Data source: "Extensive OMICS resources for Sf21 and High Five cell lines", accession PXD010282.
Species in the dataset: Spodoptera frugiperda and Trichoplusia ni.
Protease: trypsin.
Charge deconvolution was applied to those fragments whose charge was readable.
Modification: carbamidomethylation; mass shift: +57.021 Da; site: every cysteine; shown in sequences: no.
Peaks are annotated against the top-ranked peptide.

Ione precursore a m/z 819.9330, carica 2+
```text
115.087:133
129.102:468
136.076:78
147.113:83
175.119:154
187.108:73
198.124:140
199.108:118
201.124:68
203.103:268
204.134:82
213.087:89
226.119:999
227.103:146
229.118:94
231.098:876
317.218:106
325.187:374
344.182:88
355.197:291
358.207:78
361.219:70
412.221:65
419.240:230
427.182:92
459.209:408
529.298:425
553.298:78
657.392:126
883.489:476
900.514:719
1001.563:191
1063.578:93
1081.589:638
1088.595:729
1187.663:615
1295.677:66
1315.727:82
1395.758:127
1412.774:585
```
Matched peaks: 147.113 -> y1+ +K, 204.134 -> y2+ +G, 317.218 -> y3+ +L, 529.298 -> y5+ +PD, 657.392 -> y6+ +K, 883.489 -> y8+ +PE, 1081.589 -> y10+ +PT, 1295.677 -> y12+ +DV, 231.098 -> b2+ +TE, 344.182 -> b3+ +I, 459.209 -> b4+ +D, 129.102 -> y1-H2O+, 187.108 -> y2-NH3+, 1063.578 -> y10-H2O+, 213.087 -> b2-H2O+, 203.103 -> a2+, 355.197 -> int. PEK, 553.298 -> int. PTPEK
Ranking:
#1 TEIDVPTPEKPDLGK 99%
PTMs: none
Monoisotopic mass: 1637.8512 Da
Error: +0.1 ppm
Backbone bonds with an ion: 10 of 14
Neutral mass: 1637.851 Da